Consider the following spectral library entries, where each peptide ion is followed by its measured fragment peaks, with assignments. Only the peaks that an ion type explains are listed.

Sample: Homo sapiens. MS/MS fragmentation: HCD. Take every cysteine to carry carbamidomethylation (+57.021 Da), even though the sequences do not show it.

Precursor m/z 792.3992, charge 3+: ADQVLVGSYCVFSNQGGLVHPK
101.072 [60] Imm-Q
110.072 [17] Imm-H
120.081 [34] Imm-F
129.102 [15] y1-H2O
133.043 [10] Imm-C(cam)
136.076 [29] Imm-Y
147.113 [14] y1
159.077 [12] a2
185.165 [13] internal VL-CO
186.088 [80] internal QG
187.072 [31] b2
200.140 [14] internal QV-CO
213.160 [17] internal VL
228.135 [23] internal QV
244.093 [23] internal DQ
244.166 [52] y2
315.130 [99] b3
343.162 [12] internal DQV
381.225 [36] y3
386.204 [15] a4
396.189 [12] b4-H2O
414.199 [46] b4
527.283 [20] b5
707.422 [31] y7
924.958 [23] y17++
949.524 [28] y9
981.498 [22] y18++
1036.556 [73] y10
1166.595 [10] y11-NH3
1183.624 [100] y11
1282.694 [34] y12
1442.723 [22] y13
Probability: 0.99

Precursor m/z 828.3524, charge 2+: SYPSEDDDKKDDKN
136.076 [1] Imm-Y
185.092 [5] internal PS
223.108 [34] a2
244.129 [1] y2-NH3
251.103 [7] b2
261.155 [9] y2
296.124 [3] internal PSE-H2O
314.133 [1] internal PSE
348.152 [1] b3
376.181 [8] y3
429.162 [7] internal PSED
487.252 [2] internal DDKK
491.210 [1] y4
544.186 [4] internal PSEDD
611.262 [1] y10++
619.307 [3] y5
646.278 [3] y11-NH3++
654.778 [2] y11++
659.216 [7] internal PSEDDD
694.302 [8] y12-H2O++
694.799 [24] y12-NH3++
703.307 [100] y12++
747.394 [6] y6
762.328 [10] b13++
762.833 [11] b13++ iso1
784.841 [2] y13++
819.349 [5] prec-H2O++
819.843 [9] prec-NH3++
862.429 [3] y7
977.455 [4] y8
1092.484 [4] y9
1221.535 [1] y10
1280.528 [1] b11
1308.549 [6] y11
1388.590 [2] y12-NH3
1395.569 [2] b12
1405.601 [12] y12
Probability: 0.90

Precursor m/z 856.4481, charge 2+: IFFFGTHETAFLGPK
120.081 [45] Imm-F
129.102 [11] y1-H2O
147.113 [6] y1
226.155 [9] y2-H2O
233.165 [71] a2
244.165 [46] y2
261.159 [100] b2
267.149 [20] internal FF-CO
295.143 [16] internal FF
301.187 [63] y3
408.228 [45] b3
414.271 [20] y4
500.270 [26] y9++
550.795 [9] y10++
561.339 [18] y5
579.306 [23] y11++
632.376 [14] y6
643.832 [10] y12-H2O++
652.835 [61] y12++
695.354 [4] b6-H2O
717.363 [17] y13-H2O++
726.369 [80] y13++
733.423 [27] y7
790.892 [9] y14-H2O++
799.906 [35] y14++
847.441 [26] prec-H2O++
850.420 [11] b7
862.468 [52] y8
979.468 [10] b8
999.527 [52] y9
1100.581 [24] y10
1151.541 [13] b10
1157.593 [67] y11
1298.611 [13] b11
1304.663 [50] y12
1411.703 [5] b12
1451.731 [33] y13
1468.723 [9] b13
Probability: 0.99

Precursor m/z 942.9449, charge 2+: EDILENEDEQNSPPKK
129.103 [13] y1-H2O
147.113 [14] y1
227.066 [10] b2-H2O
245.078 [91] b2
323.208 [13] internal PPK
340.150 [15] b3-H2O
358.162 [100] b3
372.260 [13] y3
469.315 [94] y4
556.346 [15] y5
764.368 [33] y13++
825.362 [9] b7-H2O
927.490 [15] y8
933.932 [35] prec-H2O++
1042.510 [26] y9
1171.547 [10] y10
1285.597 [61] y11
1396.611 [11] y12-H2O
1414.638 [67] y12
1527.713 [30] y13
Probability: 0.99